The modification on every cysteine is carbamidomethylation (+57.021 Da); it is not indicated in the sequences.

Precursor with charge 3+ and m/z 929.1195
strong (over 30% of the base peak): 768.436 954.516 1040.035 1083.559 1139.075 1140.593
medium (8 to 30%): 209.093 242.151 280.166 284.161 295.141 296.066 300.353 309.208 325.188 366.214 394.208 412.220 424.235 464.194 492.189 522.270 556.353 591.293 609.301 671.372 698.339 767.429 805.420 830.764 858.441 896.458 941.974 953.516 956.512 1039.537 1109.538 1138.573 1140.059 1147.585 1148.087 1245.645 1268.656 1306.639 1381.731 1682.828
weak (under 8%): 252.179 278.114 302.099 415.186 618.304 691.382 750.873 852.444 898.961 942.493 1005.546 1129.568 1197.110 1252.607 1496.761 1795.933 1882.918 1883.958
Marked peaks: [(309.208, "y3 +GTK[+4.0251]"), (424.235, "y4 +D"), (556.353, "y5 +K[+4.0251]"), (671.372, "y6 +D"), (768.436, "y7 +P"), (954.516, "y8 +W"), (1140.593, "y9 +W"), (1268.656, "y10 +Q"), (1381.731, "y11 +L"), (691.382, "y11++"), (1496.761, "y12 +D"), (1682.828, "y14 +GE"), (1795.933, "y15 +L"), (1882.918, "y16 +S"), (941.974, "y16++"), (1040.035, "y18++ +PV"), (1083.559, "y19++ +S"), (1147.585, "y20++ +Q"), (1197.110, "y21++ +V"), (1245.645, "y22++ +P"), (830.764, "y22+++"), (296.066, "b2 +NT[+79.9663]"), (492.189, "b4 +PV"), (1138.573, "y20-H2O++"), (1139.075, "y20-NH3++"), (295.141, "b3-H3PO4"), (394.208, "b4-H3PO4"), (522.270, "b5-H3PO4"), (609.301, "b6-H3PO4"), (805.420, "b8-H3PO4"), (1005.546, "b10-H3PO4"), (1306.639, "b13-H3PO4"), (464.194, "a4"), (896.458, "p-H3PO4+++"), (242.151, "internal LQ"), (284.161, "internal SPV"), (302.099, "internal GED"), (325.188, "internal PVQ"), (412.220, "internal PVQS"), (415.186, "internal LGED"), (618.304, "internal PDK[+4.0251]DGT"), (1148.087, "y20++ isotope")]
First choice: NT[+79.9663]PVQSPVSLGEDLQWWPDK[+4.0251]DGTK[+4.0251]
ID confidence: confident
Competing matches: none
Modifications: phosphorylation on T2, a SILAC label on K20 and a SILAC label on K24; Chemical formula: C120H174[2H]8N31O43P; Precursor mass error: +4.3 ppm; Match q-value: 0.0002; From protein: E3 ubiquitin-protein ligase UBR5 (UBR5, O95071); Position in protein: 347-370; Observed mass: 2784.337 Da

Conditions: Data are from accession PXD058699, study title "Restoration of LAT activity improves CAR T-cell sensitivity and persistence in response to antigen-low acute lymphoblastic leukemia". Sample origin: Homo sapiens. The sample: strain: Jurkat (CD22BBz CAR clone) co-incubated with NALM6; material: cells; time: 15 min co-incubation; extract: phosphopeptides (TiO2 and Fe-NTA enrichment); fraction: high pH fraction 6. Proteolytic enzyme: trypsin. Note that the data were acquired on Q Exactive HF-X with HCD fragmentation.